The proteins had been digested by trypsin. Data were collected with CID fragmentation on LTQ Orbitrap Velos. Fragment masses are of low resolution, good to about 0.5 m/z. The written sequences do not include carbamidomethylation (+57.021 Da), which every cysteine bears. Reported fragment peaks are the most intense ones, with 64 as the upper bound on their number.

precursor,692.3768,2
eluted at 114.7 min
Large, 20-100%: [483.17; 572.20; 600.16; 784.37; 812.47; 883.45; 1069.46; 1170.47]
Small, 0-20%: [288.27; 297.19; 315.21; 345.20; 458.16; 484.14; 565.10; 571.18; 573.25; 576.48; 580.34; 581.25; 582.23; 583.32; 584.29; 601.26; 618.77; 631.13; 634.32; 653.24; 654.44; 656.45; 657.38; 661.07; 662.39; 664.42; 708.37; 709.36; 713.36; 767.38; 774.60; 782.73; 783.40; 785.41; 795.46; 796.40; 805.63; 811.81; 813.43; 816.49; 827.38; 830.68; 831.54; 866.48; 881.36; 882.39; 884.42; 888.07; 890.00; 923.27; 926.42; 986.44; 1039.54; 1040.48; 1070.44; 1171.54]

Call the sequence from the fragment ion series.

The 2+ precursor ion, m/z 692.3768, has neutral mass 1382.739 Da.

For the y series, read from the C-terminus and start from water plus a proton (19.018):
y2 345.20: +326.18 = a gap consistent with Y + Y
y3 458.16: +112.96 = L/I
y4 572.20: +114.04 = N
y6 784.37: +212.17 = perhaps D + P, or L/I + V (order unknown)
y7 883.45: +99.08 = V
y8 1069.46: +186.01 = W
y9 1170.47: +101.01 = T
Last y ion to MH+: 213.28 = perhaps G + R, or N + V (order unknown)

We read the b series from the N-terminus, starting from a proton (1.007):
b? 315.21: +314.20 = perhaps K/Q + W (order unknown)
b? 600.16: +284.95 = perhaps E + R, or V + W (order unknown)
b? 713.36: +113.20 = L/I
b? 812.47: +99.11 = V
b? 926.42: +113.95 = N
b? 1039.54: +113.12 = L/I
Last b -> MH+ - H2O (whole peptide): 326.20 = a gap consistent with Y + Y

From these steps alone: [213.28 Da]TWVLVNL[326.18 Da]. L = Leu or Ile.

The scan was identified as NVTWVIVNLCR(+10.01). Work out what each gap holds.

- NV: calculated 213.111, observed 213.28
- C(+57.02)R(+10.01): calculated 326.140, observed 326.18
Peptide mass: 1382.737 Da (calculated).

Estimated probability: 99%
What each peak is: b3-H2O (297.19) | b3 (315.21) | y2 (345.20) | y3 (458.16) | b4-H2O (483.17) | y4 (572.20) | y4 M+1 (573.25) | b5-H2O (582.23) | b5 (600.16) | b5 M+1 (601.26) | y5-H2O (653.24) | b6 (713.36) | y6-NH3 (767.38) | y6 (784.37) | y6 M+1 (785.41) | b7-NH3 (795.46) | b7-NH3 M+1 (796.40) | b7 (812.47) | b7 M+1 (813.43) | y7-NH3 (866.48) | y7 (883.45) | y7 M+1 (884.42) | b8 (926.42) | b9 (1039.54) | y8 (1069.46) | y8 M+1 (1070.44) | y9 (1170.47) | y9 M+1 (1171.54)